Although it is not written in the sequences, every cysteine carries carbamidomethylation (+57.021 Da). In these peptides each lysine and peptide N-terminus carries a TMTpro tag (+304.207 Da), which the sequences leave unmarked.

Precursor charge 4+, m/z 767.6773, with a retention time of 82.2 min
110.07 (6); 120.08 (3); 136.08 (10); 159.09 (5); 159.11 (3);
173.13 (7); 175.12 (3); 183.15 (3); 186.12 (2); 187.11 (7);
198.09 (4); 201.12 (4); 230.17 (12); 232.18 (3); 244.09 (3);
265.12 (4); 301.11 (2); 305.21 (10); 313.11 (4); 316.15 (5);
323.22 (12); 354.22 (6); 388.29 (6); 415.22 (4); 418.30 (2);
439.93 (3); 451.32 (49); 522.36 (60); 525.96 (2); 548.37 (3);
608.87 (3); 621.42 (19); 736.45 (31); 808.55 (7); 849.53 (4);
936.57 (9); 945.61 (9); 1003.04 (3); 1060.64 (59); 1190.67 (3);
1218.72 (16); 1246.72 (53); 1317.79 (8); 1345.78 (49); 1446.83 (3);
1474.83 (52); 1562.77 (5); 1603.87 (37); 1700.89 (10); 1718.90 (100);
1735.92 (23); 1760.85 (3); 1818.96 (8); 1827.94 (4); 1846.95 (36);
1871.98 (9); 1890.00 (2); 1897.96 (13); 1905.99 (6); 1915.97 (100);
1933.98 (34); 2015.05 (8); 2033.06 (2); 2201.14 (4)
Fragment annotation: y1 = 451.32; y2 = 522.36; y3 = 621.42; y4 = 736.45; y5 = 849.53; y6 = 936.57; b2 = 808.55; b3 = 945.61; b4 = 1060.64; b4+++ = 354.22; b5 = 1246.72; b6 = 1345.78; b7 = 1474.83; b8 = 1603.87; b9 = 1718.90; b10 = 1846.95; b11 = 1933.98; b12 = 2033.06; b9-H2O = 1700.89; b11-H2O = 1915.97; b12-H2O = 2015.05; b14-H2O = 2201.14; a5 = 1218.72; a6 = 1317.79; a7 = 1446.83; a10 = 1818.96; a11 = 1905.99; SV-CO internal = 159.11; SI-CO internal = 173.13; SV internal = 187.11; SI internal = 201.12; DQ internal = 244.09; SID internal = 316.15; VSID internal = 415.22; H immonium = 110.07; W immonium = 159.09; cleaved tag = 305.21
Match: KAHDWVEEDQSVVSIDVAK
Confidence: high
Next best: none
PTMs: only the fixed ones
Molecular formula: C118[13C]21H222N28[15N]6O42
Calculated mass: 3066.6808 Da
Precursor error: -0.2 ppm
Matched intensity: 85%
Protein's organism: Mus musculus
Precursor neutral mass: 3066.680 Da
Order not fixed by the main ion series: K1-A2

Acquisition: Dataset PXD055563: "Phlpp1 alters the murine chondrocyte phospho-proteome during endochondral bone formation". Sample: Mus musculus. Sample details: material: chondrocytes; extract: total protein (unenriched); fraction: 01. Enzymatic digestion was performed using trypsin. The instrument in this experiment was Orbitrap Fusion Lumos.